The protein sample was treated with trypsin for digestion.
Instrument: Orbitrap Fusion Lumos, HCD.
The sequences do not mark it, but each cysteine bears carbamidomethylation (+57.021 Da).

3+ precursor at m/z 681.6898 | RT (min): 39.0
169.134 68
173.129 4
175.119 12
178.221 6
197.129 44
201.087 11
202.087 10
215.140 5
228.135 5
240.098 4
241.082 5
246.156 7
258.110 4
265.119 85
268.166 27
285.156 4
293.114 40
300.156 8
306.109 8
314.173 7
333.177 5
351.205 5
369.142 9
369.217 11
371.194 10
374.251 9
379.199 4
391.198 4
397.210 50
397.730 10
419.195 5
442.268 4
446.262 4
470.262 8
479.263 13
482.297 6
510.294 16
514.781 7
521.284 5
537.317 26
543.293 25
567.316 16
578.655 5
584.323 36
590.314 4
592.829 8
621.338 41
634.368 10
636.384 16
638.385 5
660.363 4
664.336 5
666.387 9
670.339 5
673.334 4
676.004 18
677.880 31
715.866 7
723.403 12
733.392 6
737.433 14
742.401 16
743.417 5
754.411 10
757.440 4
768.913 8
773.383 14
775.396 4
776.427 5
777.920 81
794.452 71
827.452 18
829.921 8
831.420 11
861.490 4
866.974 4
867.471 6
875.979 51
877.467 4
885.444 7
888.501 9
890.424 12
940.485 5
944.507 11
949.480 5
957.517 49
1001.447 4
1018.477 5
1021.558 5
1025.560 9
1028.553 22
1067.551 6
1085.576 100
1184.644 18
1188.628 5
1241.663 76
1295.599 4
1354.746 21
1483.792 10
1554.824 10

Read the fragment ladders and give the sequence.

Given a precursor m/z of 681.6898 and a charge of 3+, the neutral mass equals 2042.048 Da.

Starting from water plus a proton (19.018), the y series reads from the C-terminus:
y1 175.119: +156.101 = R
y2 246.156: +71.037 = A
y3 374.251: +128.095 = K
y4 537.317: +163.066 = Y
y5 636.384: +99.067 = V
y6 737.433: +101.049 = T
y7 794.452: +57.019 = G
y8 957.517: +163.065 = Y
y9 1028.553: +71.036 = A
y10 1085.576: +57.023 = G
y11 1184.644: +99.068 = V
y12 1241.663: +57.019 = G
y13 1354.746: +113.083 = L/I
y14 1483.792: +129.046 = E
y15 1554.824: +71.032 = A
From the final y ion to the full peptide (MH+): 488.23 = a gap that this step does not resolve

These singly charged ions give only part of the sequence: (488.23 Da)AELGVGAYGTVYKAR. Any L could be I.

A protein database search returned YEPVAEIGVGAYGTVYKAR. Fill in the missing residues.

The gap of 488.23 is YEPV, calculated 488.227.
Peptide mass: 2042.047 Da (calculated).

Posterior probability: 99%
Fragment annotation:
  169.13 PV-CO internal
  175.12 y1
  197.13 PV internal
  201.09 AE internal
  228.14 VGA internal
  246.16 y2
  265.12 a2
  268.17 PVA internal
  285.16 GVGA internal
  293.11 b2
  300.16 VAE internal
  314.17 AEI internal
  369.22 y6++
  371.19 AEIG internal
  374.25 y3
  391.20 VGAY internal
  397.21 EPVA internal
  397.73 y7++
  470.26 y8-H2O++
  479.26 y8++
  510.29 PVAEI internal
  514.78 y9++
  537.32 y4
  543.29 y10++
  567.32 PVAEIG internal
  584.32 y17+++
  592.83 y11++
  621.34 y12++
  636.38 y5
  677.88 y13++
  733.39 y14-H2O++
  737.43 y6
  742.40 y14++
  768.91 y15-H2O++
  777.92 y15++
  794.45 y7
  827.45 y16++
  866.97 y17-H2O++
  867.47 y17-NH3++
  875.98 y17++
  957.52 y8
  1028.55 y9
  1085.58 y10
  1184.64 y11
  1241.66 y12
  1354.75 y13
  1483.79 y14
  1554.82 y15